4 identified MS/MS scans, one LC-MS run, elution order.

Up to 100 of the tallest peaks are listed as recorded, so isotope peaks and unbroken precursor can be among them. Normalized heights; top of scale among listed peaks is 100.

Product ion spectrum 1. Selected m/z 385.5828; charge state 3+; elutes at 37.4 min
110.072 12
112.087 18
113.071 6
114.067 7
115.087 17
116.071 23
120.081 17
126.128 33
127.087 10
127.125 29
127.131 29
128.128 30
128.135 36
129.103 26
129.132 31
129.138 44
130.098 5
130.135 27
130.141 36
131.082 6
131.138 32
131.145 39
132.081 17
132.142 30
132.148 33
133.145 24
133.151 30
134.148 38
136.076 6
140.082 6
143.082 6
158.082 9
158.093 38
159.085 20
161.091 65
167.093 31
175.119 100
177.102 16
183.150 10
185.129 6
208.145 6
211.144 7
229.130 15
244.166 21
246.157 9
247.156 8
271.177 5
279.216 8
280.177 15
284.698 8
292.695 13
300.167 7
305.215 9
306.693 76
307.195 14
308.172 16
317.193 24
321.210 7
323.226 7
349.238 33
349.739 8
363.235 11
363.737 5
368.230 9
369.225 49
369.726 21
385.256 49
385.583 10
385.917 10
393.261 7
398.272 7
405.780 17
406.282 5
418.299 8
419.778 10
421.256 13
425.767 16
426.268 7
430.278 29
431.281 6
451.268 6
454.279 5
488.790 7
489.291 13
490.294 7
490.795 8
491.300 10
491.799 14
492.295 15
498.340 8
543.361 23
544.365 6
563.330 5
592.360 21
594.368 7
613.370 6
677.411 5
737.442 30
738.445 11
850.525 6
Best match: [TMTpro]-IH[Carbamidomethyl]LLAAR, very likely
Peak annotations: {"175.12": "y1+", "306.69": "b2++", "369.23": "y6++", "129.14": "tag reporter", "131.15": "tag reporter", "158.09": "y1-NH3+", "134.15": "tag reporter", "130.14": "tag reporter", "128.14": "tag reporter", "126.13": "tag reporter", "132.15": "tag reporter", "131.14": "tag reporter", "129.13": "tag reporter", "737.44": "y6+", "128.13": "tag reporter", "132.14": "tag reporter", "133.15": "tag reporter", "127.13": "tag reporter", "127.13": "tag reporter", "430.28": "y4+", "130.14": "tag reporter", "317.19": "y3+", "133.15": "tag reporter", "543.36": "y5+", "369.73": "y6++ M+1", "112.09": "Imm-R-NH3", "229.13": "y2-NH3+", "492.30": "internal-H[Carbamidomethyl]LLA", "307.20": "b2++ M+1", "421.26": "internal-H[Carbamidomethyl]LL", "110.07": "Imm-H", "363.24": "b3++", "738.45": "y6+ M+1", "385.58": "parent+++", "419.78": "b4++", "385.92": "parent+++ M+1", "305.22": "tag ion", "246.16": "y2+", "418.30": "b1+", "300.17": "y3-NH3+", "594.37": "b2-H2O+", "431.28": "y4+ M+1", "544.37": "y5+ M+1", "363.74": "b3++ M+1"}

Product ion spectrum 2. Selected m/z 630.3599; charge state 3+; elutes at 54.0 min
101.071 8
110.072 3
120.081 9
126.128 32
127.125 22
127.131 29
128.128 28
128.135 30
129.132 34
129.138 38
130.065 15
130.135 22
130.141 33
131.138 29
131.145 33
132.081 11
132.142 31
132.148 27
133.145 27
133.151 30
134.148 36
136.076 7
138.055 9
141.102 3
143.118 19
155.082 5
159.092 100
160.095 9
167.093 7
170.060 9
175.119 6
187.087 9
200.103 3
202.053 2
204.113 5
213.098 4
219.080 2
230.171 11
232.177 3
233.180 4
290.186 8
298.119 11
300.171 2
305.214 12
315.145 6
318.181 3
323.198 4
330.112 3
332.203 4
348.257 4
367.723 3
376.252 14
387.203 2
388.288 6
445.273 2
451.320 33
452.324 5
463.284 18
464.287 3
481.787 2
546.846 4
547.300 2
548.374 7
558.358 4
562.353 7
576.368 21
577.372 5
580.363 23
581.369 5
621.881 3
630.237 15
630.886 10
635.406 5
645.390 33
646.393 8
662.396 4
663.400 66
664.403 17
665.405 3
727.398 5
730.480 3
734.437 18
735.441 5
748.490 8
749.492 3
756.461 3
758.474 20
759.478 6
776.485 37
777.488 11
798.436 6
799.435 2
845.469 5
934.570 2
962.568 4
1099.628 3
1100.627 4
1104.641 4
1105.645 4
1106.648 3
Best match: [TMTpro]-ASLSLWQAM[Oxidation]EK[TMTpro] isolated at M+1, very likely
Peak annotations: {"159.09": "Imm-W", "663.40": "b4+", "129.14": "tag reporter", "776.49": "b5+", "134.15": "tag reporter", "129.13": "tag reporter", "130.14": "tag reporter", "131.15": "tag reporter", "645.39": "b4-H2O+", "451.32": "y1+", "126.13": "tag reporter", "132.14": "tag reporter", "133.15": "tag reporter", "128.14": "tag reporter", "131.14": "tag reporter", "127.13": "tag reporter", "128.13": "tag reporter", "132.15": "tag reporter", "133.15": "tag reporter", "580.36": "y2+", "127.13": "tag reporter", "130.14": "tag reporter", "576.37": "b3+", "758.47": "b5-H2O+", "463.28": "b2+", "734.44": "y4-CH4SO+", "664.40": "b4+ M+1", "376.25": "b1+", "305.21": "tag ion", "777.49": "b5+ M+1", "160.10": "Imm-W M+1", "748.49": "a5+", "101.07": "Imm-Q", "646.39": "b4-H2O+ M+1", "562.35": "y2-H2O+", "548.37": "a3+", "759.48": "b5-H2O+ M+1", "798.44": "y4+", "315.15": "internal-WQ", "727.40": "y3+", "577.37": "b3+ M+1", "735.44": "y4-CH4SO+ M+1", "581.37": "y2+ M+1", "452.32": "y1+ M+1", "635.41": "a4+", "348.26": "a1+", "558.36": "b3-H2O+", "962.57": "b6+", "464.29": "b2+ M+1", "749.49": "a5+ M+1", "665.41": "b4+ M+2", "200.10": "internal-QA", "934.57": "a6+", "387.20": "internal-SLW", "300.17": "internal-LW", "445.27": "b2-H2O+", "219.08": "internal-AM[Oxidation]", "799.44": "y4+ M+1"}

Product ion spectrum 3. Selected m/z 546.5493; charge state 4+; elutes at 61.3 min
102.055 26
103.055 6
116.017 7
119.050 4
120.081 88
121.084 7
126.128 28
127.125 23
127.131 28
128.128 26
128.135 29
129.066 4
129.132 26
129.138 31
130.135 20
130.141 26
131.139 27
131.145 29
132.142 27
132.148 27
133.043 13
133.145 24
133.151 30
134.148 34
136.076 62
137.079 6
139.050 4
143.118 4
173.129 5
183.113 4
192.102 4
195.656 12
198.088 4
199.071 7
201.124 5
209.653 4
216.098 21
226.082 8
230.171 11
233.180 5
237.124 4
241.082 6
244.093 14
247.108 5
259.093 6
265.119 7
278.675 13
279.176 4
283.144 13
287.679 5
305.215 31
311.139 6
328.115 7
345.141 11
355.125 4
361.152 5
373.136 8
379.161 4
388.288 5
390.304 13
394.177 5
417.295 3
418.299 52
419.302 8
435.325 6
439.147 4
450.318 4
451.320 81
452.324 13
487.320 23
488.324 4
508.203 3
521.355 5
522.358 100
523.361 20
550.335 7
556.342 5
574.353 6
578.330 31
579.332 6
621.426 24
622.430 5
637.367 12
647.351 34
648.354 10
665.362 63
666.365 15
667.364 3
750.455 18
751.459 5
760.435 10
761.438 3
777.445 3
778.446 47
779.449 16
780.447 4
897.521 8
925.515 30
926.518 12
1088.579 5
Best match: [TMTpro]-LC[Carbamidomethyl]SLFYTNEEVAK[TMTpro] isolated at M+1, near certain
Peak annotations: {"522.36": "y2+", "120.08": "Imm-F", "451.32": "y1+", "665.36": "b3+", "136.08": "Imm-Y", "418.30": "b1+", "778.45": "b4+", "134.15": "tag reporter", "647.35": "b3-H2O+", "578.33": "b2+", "129.14": "tag reporter", "305.22": "tag ion", "925.52": "b5+", "133.15": "tag reporter", "131.15": "tag reporter", "128.14": "tag reporter", "126.13": "tag reporter", "127.13": "tag reporter", "131.14": "tag reporter", "132.15": "tag reporter", "132.14": "tag reporter", "130.14": "tag reporter", "102.06": "Imm-E", "129.13": "tag reporter", "128.13": "tag reporter", "133.15": "tag reporter", "621.43": "y3+", "127.13": "tag reporter", "216.10": "internal-TN", "130.14": "tag reporter", "523.36": "y2+ M+1", "750.46": "a4+", "779.45": "b4+ M+1", "666.37": "b3+ M+1", "244.09": "internal-NE", "283.14": "internal-FY-CO", "452.32": "y1+ M+1", "133.04": "Imm-C(cam)", "390.30": "a1+", "926.52": "b5+ M+1", "637.37": "a3+", "345.14": "internal-TNE", "760.44": "b4-H2O+", "648.35": "b3-H2O+ M+1", "226.08": "internal-NE-H2O", "373.14": "internal-NEE", "419.30": "b1+ M+1", "897.52": "a5+", "550.34": "a2+", "265.12": "internal-YT", "121.08": "Imm-F M+1", "241.08": "internal-EE-H2O", "579.33": "b2+ M+1", "311.14": "internal-FY", "259.09": "internal-EE", "137.08": "Imm-Y M+1", "622.43": "y3+ M+1", "201.12": "internal-SL", "751.46": "a4+ M+1", "247.11": "internal-YT-H2O", "1088.58": "b6+", "361.15": "internal-C[Carbamidomethyl]SL", "173.13": "internal-SL-CO", "237.12": "internal-YT-CO", "780.45": "b4+ M+2", "198.09": "internal-TN-H2O", "183.11": "internal-SL-H2O", "379.16": "internal-YTN", "355.13": "internal-NEE-H2O", "508.20": "internal-YTNE", "667.36": "b3+ M+2", "761.44": "b4-H2O+ M+1"}

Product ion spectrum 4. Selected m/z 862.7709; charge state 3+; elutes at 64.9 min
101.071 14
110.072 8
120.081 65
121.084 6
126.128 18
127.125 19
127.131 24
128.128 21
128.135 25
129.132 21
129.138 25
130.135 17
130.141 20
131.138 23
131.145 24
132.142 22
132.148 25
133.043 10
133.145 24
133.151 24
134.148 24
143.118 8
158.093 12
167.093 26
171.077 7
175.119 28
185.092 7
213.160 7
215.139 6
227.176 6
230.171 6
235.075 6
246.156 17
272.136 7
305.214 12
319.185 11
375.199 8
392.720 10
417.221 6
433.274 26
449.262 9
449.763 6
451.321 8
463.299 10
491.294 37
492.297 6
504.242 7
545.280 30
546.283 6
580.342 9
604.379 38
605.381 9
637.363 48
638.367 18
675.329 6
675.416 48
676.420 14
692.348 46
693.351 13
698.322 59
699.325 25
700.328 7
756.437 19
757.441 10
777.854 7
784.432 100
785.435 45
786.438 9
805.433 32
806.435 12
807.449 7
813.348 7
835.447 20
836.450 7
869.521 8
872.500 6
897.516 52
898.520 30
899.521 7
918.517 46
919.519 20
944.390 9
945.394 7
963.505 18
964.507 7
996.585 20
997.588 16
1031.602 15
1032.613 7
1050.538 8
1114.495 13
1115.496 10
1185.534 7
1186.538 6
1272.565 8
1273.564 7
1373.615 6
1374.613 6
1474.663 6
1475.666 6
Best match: [TMTpro]-WLAC[Carbamidomethyl]QSM[Oxidation]DNQILIFGAQNR isolated at M+1, near certain
Peak annotations: {"120.08": "Imm-F", "675.42": "b3+", "918.52": "y8+", "692.35": "y6+", "604.38": "b2+", "491.29": "b1+", "805.43": "y7+", "545.28": "y5+", "175.12": "y1+", "129.14": "tag reporter", "132.15": "tag reporter", "128.14": "tag reporter", "134.15": "tag reporter", "133.15": "tag reporter", "133.15": "tag reporter", "131.15": "tag reporter", "127.13": "tag reporter", "131.14": "tag reporter", "132.14": "tag reporter", "129.13": "tag reporter", "128.13": "tag reporter", "835.45": "b4+", "130.14": "tag reporter", "919.52": "y8+ M+1", "127.13": "tag reporter", "963.51": "b5+", "126.13": "tag reporter", "130.14": "tag reporter", "1031.60": "y9+", "101.07": "Imm-Q", "676.42": "b3+ M+1", "693.35": "y6+ M+1", "305.21": "tag ion", "806.44": "y7+ M+1", "158.09": "y1-NH3+", "463.30": "a1+", "133.04": "Imm-C(cam)", "605.38": "b2+ M+1", "1050.54": "b6+", "272.14": "y2-NH3+", "836.45": "b4+ M+1", "964.51": "b5+ M+1", "1032.61": "y9+ M+1", "807.45": "a4+", "121.08": "Imm-F M+1", "492.30": "b1+ M+1", "235.08": "internal-SM[Oxidation]", "546.28": "y5+ M+1", "417.22": "y3+", "227.18": "internal-IL"}

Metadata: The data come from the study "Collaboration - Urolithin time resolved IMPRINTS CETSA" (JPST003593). This one is from Homo sapiens. Conditions of this sample: strain: HEK293; material: cells; fraction: 18. The proteins underwent trypsin digestion. Tandem mass spectra were obtained on Q Exactive by means of HCD fragmentation.